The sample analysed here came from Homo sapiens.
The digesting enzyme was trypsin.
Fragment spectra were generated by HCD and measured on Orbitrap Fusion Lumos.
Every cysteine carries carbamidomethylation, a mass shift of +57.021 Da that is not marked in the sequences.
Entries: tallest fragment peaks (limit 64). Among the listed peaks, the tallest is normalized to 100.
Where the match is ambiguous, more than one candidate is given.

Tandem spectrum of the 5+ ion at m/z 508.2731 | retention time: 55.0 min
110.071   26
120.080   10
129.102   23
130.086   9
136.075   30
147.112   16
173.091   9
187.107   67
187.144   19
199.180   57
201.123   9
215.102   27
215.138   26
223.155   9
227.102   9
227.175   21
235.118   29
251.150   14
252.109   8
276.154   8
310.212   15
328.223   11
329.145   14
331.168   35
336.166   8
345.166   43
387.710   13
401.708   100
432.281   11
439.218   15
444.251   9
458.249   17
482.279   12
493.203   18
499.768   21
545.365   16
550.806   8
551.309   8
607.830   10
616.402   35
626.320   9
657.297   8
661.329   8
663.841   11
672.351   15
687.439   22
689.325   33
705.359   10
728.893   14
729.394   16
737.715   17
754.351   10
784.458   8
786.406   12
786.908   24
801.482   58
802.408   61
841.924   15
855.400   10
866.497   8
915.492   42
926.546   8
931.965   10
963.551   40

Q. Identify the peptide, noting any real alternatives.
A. LLTPHIYQDLENHPSVLKYEK
How sure: very high, 99%

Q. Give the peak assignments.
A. y1 = 147.112, y2 = 276.154, y3 = 439.218, y7 = 866.497, y8 = 963.551, y8++ = 482.279, y9++ = 550.806, y10++ = 607.830, y11++ = 672.351, y12++ = 728.893, y13++ = 786.406, y15++ = 931.965, b2 = 227.175, b3 = 328.223, y1-H2O = 129.102, y1-NH3 = 130.086, y11-NH3++ = 663.841, y14-NH3++ = 841.924, b3-H2O = 310.212, a2 = 199.180, int(TPH) = 336.166, int(PHIYQD) = 754.351, imm. H = 110.071, imm. Y = 136.075, y9++ isotope = 551.309, y12++ isotope = 729.394

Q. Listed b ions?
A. b2 and b3.

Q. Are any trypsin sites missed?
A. 1 in total, after K18.

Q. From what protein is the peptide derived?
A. NFX1-type zinc finger-containing protein 1 (ZNFX1, Q9P2E3), residues 1082 to 1102.